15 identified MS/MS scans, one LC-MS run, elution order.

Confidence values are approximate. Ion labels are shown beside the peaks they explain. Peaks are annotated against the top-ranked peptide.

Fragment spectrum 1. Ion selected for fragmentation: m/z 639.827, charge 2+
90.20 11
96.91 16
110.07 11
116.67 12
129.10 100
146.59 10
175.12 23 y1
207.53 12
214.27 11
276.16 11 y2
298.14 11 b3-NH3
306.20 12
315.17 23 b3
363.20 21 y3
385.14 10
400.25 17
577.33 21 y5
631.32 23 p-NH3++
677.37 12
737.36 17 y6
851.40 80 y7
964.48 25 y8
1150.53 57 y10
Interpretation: KGEINC(+57.02)TISTR, high

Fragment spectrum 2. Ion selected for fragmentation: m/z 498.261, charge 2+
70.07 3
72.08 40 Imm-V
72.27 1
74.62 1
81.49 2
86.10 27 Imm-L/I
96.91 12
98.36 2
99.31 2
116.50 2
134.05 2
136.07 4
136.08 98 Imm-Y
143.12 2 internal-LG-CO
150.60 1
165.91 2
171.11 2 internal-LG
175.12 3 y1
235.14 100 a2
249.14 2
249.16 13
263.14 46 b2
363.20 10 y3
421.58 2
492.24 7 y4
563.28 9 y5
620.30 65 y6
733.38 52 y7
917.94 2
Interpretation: VYLGAETSR, high

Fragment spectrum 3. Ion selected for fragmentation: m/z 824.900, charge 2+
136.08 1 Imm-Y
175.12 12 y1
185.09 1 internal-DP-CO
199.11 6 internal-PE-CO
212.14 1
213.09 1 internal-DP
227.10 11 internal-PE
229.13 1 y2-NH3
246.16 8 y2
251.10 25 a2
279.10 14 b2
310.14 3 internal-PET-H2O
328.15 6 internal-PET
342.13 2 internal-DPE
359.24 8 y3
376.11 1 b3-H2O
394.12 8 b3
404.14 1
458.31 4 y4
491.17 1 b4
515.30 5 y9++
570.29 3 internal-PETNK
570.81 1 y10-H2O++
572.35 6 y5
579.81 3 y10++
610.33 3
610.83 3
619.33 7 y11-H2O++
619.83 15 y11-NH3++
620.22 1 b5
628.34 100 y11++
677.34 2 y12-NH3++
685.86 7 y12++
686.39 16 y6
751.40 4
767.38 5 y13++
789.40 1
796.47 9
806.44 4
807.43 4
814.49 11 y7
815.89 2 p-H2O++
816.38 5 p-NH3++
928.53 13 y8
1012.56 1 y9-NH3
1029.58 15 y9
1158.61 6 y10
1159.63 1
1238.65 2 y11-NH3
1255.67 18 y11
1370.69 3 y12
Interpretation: DYDPETNKNNVLAR, high

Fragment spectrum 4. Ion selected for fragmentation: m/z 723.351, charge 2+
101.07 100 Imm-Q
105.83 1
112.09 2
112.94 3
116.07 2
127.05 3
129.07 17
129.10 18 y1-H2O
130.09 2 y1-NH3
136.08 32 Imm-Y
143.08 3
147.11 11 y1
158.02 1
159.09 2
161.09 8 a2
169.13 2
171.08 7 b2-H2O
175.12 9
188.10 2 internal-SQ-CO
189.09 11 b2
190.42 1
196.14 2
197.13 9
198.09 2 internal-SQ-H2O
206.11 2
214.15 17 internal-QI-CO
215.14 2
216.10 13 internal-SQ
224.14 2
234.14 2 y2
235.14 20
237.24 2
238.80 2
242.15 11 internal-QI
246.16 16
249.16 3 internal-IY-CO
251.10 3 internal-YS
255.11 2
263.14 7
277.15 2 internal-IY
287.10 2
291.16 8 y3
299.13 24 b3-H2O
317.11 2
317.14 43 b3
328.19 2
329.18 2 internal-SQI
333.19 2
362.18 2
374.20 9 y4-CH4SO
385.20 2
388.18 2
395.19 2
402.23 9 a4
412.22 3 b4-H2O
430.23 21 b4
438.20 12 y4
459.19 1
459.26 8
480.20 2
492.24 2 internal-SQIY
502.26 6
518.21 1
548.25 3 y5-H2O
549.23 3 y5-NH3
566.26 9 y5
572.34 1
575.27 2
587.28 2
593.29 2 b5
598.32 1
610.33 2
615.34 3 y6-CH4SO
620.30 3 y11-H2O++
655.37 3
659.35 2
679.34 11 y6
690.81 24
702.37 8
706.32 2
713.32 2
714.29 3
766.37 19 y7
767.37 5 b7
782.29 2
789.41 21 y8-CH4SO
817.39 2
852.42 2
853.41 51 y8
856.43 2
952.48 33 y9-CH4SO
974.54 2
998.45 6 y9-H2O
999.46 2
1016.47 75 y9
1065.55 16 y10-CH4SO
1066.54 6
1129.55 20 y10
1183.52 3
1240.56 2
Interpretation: TSQIYSSIQM(+15.99)GSK, high

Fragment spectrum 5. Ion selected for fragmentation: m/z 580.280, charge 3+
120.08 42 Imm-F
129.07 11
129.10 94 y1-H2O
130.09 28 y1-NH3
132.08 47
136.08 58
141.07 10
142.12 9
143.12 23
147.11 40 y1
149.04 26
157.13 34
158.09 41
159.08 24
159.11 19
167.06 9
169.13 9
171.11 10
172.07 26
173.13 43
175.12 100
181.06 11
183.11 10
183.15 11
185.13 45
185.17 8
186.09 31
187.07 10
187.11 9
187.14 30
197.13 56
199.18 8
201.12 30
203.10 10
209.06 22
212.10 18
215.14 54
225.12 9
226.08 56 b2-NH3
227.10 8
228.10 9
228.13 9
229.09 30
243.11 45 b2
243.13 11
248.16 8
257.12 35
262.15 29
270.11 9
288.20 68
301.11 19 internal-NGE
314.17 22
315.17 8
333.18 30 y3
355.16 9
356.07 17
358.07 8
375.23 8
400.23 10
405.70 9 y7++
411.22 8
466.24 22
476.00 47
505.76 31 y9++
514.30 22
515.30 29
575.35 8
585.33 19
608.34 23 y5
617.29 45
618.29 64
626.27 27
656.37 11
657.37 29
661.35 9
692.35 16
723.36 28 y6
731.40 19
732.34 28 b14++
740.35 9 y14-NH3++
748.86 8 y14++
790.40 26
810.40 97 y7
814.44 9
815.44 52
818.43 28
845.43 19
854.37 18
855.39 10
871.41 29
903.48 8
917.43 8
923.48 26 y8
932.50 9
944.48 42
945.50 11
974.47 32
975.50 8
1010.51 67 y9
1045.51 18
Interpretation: NQNGESVSLSDFKGEK, high

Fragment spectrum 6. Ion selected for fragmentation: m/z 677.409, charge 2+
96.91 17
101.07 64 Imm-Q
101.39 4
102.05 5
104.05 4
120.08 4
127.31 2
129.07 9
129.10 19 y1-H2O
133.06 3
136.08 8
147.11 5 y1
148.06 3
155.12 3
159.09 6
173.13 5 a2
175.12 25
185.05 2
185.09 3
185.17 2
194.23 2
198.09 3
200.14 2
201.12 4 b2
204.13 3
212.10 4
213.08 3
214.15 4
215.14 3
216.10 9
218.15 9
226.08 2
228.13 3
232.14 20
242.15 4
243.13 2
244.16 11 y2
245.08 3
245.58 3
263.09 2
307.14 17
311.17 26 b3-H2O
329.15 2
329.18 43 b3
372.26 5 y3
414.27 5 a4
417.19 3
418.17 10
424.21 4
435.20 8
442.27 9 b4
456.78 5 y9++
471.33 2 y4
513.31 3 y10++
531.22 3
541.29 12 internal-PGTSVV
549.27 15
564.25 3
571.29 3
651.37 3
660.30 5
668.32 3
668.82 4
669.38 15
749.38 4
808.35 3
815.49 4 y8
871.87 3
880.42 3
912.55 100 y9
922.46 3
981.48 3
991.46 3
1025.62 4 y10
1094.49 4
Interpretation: LSQLPGTSVVKPK, high

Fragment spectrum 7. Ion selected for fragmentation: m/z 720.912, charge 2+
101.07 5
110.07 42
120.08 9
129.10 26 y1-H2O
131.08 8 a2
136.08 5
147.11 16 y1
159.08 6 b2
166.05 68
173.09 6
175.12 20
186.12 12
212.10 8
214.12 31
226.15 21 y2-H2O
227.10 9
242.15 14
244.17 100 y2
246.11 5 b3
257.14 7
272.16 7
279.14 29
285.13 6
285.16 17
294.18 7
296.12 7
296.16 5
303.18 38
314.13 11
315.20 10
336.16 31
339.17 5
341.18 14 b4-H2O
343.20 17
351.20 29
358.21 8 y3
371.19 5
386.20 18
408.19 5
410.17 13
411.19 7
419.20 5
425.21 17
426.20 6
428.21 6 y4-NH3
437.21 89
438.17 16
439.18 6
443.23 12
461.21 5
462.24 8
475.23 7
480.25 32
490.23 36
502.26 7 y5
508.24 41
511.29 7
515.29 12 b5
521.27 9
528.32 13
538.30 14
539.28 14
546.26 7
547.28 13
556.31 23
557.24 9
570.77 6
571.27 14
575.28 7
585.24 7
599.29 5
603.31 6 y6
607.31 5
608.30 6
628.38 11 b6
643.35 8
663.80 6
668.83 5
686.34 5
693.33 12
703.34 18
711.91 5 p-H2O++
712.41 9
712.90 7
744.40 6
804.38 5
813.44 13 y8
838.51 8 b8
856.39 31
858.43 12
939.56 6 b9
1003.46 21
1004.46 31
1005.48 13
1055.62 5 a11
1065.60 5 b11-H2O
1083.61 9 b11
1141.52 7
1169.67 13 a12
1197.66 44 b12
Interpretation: SASIRIPLTGSNPK, high
Probable co-eluting peptide: DGQHFYFAGDGAR (2+, m/z 720.82): y1 175.12, y3 303.18, b4 438.17, y5 475.23, y6 546.26, b5 585.24, y7 693.33, y8 856.39, y9 1003.46

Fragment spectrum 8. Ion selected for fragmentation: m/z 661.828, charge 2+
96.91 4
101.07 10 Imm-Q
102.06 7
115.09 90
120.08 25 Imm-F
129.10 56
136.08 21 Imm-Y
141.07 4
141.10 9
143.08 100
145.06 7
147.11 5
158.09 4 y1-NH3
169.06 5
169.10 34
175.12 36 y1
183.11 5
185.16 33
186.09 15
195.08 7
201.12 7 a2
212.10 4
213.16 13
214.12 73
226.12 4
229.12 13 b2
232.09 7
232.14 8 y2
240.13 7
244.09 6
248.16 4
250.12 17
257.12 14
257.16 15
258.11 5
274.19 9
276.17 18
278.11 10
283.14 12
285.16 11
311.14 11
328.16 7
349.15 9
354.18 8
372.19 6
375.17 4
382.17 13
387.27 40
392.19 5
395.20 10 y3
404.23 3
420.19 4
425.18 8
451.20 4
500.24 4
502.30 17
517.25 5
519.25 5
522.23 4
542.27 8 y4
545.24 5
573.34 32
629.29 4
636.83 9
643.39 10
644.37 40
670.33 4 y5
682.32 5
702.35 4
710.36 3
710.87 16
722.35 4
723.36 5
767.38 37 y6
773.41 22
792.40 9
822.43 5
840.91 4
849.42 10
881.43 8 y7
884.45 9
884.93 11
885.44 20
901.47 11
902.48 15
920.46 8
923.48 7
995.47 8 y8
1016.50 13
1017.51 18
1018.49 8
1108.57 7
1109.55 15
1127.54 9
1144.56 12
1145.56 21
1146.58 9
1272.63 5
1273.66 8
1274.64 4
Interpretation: LDVNNPQFYGR, fairly high
Probable co-eluting peptide: AAAANYFKQDQEAADLVR (3+, m/z 661.00): b2 143.08, b3 214.12, y2 274.19, b4 285.16, y3 387.27, y4 502.30, y5 573.34, y6 644.37, y7 773.41, y8 901.47, y9 1016.50, y10 1144.56

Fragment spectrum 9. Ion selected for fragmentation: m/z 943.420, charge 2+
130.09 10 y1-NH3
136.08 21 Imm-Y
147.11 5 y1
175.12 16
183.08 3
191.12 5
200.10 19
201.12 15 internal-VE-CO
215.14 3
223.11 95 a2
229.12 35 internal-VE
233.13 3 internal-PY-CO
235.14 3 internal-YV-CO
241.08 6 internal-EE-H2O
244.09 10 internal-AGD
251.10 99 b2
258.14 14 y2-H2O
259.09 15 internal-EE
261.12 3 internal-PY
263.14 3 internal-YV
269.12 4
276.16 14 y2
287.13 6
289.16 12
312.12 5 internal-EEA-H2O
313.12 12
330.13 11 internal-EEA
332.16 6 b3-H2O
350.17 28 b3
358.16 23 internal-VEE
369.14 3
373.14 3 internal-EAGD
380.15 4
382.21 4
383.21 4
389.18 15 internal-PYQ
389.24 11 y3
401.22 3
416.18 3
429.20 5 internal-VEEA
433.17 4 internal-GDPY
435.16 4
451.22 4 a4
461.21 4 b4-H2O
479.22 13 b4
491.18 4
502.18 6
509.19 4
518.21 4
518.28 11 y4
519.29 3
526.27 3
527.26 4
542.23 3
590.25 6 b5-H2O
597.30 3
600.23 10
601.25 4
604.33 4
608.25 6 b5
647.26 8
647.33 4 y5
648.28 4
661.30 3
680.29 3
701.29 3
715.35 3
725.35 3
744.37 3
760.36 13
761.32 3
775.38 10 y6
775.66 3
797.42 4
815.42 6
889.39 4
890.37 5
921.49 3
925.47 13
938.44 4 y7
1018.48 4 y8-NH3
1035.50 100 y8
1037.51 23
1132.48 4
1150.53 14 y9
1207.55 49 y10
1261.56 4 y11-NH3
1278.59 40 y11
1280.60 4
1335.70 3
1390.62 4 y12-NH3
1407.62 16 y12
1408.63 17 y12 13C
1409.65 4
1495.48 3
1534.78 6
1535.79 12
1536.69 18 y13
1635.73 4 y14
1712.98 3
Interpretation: SYVEEAGDPYQEEIEK, high

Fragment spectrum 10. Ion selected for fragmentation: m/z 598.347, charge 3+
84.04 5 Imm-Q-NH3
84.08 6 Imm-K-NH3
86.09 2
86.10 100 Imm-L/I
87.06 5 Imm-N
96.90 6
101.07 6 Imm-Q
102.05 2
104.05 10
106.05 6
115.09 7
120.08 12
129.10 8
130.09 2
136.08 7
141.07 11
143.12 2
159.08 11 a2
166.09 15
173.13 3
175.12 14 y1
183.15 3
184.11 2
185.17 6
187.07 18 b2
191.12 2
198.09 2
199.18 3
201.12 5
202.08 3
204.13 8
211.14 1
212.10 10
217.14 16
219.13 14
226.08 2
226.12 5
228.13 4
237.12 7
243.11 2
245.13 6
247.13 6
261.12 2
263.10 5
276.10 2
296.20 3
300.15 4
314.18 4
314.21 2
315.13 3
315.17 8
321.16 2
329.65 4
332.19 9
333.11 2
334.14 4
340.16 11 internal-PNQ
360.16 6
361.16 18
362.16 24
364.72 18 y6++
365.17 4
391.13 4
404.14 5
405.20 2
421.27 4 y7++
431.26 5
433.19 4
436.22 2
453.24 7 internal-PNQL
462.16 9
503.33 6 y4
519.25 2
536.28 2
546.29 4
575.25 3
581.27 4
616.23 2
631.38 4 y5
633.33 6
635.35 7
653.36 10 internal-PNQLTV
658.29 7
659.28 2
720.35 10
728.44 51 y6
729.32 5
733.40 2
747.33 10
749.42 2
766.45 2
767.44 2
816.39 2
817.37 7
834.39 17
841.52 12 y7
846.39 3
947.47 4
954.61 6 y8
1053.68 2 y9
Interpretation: ADPNQLTVILPQSLKR, high
Probable co-eluting peptide: M(+15.99)QDAITAVINSSDVQGK (3+, m/z 598.30): y2 204.13, b2 276.10, y3 332.19, b3 391.13, y4 431.26, b4 462.16, y5 546.29, b5 575.25, y7 720.35, b7 747.33, y8 834.39, y9 947.47

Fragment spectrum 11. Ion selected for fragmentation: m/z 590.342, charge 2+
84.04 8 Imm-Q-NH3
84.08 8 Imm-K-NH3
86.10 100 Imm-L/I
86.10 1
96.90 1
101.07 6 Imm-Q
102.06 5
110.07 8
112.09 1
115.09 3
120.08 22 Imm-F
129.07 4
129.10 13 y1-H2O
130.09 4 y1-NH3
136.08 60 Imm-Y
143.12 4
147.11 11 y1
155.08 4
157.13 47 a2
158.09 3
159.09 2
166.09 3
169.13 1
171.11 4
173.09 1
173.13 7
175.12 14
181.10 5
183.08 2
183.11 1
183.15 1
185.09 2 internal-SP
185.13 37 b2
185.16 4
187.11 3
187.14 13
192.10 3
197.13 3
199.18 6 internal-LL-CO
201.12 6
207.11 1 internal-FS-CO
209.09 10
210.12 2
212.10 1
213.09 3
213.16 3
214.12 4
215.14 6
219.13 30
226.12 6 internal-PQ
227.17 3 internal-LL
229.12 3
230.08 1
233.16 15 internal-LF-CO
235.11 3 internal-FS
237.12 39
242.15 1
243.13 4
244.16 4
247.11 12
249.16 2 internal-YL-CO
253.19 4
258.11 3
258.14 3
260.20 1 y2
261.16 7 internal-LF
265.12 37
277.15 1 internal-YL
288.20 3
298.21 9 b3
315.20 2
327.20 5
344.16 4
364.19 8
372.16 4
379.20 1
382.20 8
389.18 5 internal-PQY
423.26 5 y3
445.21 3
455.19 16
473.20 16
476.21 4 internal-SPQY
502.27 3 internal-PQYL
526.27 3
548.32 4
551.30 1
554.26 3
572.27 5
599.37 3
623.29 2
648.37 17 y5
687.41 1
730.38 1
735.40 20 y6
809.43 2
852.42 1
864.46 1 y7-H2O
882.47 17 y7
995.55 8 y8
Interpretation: ALLFSPQYLK, high

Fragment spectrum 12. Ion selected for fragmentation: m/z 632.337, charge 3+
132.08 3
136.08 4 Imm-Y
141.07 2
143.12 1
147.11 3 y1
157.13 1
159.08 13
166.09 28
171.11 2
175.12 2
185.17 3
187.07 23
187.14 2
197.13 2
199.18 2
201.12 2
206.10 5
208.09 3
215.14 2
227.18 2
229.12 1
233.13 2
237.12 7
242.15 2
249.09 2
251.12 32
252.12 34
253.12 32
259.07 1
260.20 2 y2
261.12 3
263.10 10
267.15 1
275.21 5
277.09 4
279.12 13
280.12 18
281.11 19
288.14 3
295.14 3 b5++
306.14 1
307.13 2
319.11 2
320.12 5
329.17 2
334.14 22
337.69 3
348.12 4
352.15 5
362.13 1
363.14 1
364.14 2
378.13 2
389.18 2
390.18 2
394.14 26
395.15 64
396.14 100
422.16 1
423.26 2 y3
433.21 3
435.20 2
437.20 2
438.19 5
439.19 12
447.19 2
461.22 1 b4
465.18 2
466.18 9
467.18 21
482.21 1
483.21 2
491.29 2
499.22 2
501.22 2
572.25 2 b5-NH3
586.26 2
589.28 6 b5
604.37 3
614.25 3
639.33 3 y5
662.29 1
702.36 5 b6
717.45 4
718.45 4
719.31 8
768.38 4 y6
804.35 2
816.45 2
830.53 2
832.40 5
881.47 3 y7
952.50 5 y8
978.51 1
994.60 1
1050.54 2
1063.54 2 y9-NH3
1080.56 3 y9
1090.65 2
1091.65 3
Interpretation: M(+15.99)KGQQIIQAIESEYLK, fairly high

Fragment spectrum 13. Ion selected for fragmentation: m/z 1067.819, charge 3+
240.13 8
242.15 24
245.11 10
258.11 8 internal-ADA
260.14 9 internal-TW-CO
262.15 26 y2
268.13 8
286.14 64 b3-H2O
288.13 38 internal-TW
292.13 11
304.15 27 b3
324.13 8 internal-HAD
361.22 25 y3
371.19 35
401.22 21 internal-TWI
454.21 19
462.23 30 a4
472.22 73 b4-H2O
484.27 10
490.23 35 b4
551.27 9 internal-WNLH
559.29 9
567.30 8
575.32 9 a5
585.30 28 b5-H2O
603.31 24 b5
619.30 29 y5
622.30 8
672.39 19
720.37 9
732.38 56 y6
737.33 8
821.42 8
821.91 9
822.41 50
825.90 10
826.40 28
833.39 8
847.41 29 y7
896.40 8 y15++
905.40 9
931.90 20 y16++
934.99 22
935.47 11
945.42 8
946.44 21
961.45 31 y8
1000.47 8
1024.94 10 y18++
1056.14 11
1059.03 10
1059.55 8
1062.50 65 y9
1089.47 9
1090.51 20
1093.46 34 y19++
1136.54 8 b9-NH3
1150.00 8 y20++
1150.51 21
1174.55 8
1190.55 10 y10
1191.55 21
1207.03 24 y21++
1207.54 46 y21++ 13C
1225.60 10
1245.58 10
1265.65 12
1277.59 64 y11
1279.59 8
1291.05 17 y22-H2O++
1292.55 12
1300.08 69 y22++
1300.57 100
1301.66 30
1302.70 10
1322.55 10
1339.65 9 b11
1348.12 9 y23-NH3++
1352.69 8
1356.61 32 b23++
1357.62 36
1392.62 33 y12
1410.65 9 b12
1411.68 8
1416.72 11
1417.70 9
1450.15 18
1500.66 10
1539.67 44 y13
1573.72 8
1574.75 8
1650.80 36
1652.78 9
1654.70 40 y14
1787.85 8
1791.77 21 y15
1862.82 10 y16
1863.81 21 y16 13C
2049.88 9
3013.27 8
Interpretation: TTTWIWNLHADAHDFDSQTNDLEEVSR, high

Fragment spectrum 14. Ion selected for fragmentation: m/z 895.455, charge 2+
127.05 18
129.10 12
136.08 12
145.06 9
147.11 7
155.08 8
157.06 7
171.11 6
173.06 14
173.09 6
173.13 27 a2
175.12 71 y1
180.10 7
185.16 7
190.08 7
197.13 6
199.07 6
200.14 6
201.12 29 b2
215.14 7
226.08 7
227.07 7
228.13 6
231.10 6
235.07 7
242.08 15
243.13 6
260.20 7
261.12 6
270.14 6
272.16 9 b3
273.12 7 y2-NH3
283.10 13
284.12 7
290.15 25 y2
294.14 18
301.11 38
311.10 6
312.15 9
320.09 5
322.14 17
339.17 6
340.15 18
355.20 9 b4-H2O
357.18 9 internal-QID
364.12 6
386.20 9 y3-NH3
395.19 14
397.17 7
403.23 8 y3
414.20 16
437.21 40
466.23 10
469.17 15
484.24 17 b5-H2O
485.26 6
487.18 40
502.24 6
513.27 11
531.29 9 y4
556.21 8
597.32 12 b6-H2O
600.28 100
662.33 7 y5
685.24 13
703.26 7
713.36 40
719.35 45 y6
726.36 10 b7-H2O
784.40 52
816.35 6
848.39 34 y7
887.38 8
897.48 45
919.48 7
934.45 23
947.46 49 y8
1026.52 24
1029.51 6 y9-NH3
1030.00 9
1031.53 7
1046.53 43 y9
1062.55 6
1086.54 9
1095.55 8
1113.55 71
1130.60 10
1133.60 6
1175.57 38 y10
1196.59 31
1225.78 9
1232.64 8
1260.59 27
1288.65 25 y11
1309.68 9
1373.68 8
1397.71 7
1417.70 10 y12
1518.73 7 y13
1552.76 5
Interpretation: SLATELEVVEGMQIDR, high

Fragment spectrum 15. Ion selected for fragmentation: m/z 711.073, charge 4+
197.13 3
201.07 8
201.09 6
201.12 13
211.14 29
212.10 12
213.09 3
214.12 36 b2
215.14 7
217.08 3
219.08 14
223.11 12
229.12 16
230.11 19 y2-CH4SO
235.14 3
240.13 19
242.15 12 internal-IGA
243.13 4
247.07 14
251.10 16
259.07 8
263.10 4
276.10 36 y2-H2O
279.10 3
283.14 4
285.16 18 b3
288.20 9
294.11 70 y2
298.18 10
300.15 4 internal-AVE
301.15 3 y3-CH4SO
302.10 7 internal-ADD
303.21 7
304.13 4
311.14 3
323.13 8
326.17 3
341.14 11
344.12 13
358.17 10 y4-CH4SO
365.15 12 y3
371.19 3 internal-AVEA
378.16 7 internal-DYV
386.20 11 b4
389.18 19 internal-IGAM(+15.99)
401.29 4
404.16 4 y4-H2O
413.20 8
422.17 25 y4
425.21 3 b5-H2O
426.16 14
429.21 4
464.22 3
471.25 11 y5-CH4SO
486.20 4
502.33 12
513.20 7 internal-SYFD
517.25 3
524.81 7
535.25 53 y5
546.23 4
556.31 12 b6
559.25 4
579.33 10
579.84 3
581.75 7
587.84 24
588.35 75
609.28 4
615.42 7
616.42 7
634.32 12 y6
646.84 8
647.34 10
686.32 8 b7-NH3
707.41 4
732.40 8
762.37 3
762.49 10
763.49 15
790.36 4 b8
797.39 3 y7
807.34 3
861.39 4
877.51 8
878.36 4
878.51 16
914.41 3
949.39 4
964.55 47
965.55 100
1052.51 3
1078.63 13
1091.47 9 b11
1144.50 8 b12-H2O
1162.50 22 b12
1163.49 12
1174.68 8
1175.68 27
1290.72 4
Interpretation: NVATGLM(+15.99)SADDAVEAASYFDYVIGAM(+15.99)Q, high

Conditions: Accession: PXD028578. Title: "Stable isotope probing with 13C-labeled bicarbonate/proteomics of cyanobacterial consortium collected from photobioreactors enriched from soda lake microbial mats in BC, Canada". Experimental condition: organism: cyanobacterial consortium (Candidatus Phormidium alkaliphilum with heterotrophic bacteria); material: cell pellet; treatment: 13C-bicarbonate (2% 13C); setting: stirred photobioreactor, 16:8 h light:dark. Digestion enzyme: trypsin. Instrument used: Q Exactive. Fragmentation used: HCD.